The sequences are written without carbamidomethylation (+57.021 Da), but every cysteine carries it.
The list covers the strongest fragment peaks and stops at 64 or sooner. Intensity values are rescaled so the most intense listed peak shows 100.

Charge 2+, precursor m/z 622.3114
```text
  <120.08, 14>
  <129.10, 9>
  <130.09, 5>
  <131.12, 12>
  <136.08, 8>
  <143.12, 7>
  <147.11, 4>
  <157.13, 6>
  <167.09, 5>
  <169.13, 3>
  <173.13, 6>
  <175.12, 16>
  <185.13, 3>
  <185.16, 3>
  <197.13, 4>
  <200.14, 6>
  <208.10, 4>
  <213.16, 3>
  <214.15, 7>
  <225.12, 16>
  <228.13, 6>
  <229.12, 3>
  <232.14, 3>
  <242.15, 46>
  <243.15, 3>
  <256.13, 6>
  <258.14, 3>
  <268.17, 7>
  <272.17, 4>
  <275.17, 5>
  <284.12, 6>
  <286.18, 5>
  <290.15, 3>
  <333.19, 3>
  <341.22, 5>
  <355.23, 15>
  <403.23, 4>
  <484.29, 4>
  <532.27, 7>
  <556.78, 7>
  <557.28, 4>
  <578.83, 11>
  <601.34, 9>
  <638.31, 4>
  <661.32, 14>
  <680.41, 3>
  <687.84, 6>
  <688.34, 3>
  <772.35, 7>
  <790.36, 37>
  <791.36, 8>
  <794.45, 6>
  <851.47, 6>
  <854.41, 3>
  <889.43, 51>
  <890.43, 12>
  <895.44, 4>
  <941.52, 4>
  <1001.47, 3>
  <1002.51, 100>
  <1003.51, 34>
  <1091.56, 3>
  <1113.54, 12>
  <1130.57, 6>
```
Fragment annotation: y1 = 175.12, y6 = 889.43, y7 = 1002.51, y8 = 1130.57, b2 = 242.15, b3 = 355.23, b4 = 484.29, y1-H2O = 157.13, y2-H2O = 256.13, y8-NH3 = 1113.54, b2-NH3 = 225.12, a2 = 214.15, y6 isotope = 890.43, y7 isotope = 1003.51
Rank 1: IKIEQY(ph)DVR
Certainty: 98%
Other contenders: -
Precursor mass error: +5.9 ppm | Share of listed intensity explained: 52% | Neutral mass: 1242.608 Da

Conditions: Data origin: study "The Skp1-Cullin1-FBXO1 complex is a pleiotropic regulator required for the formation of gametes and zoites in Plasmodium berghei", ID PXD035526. The sample material stems from Plasmodium berghei anka. Recorded for this sample: strain: ANKA; extract: anti-HA co-immunoprecipitation. Fragment tolerance: 0.5 m/z.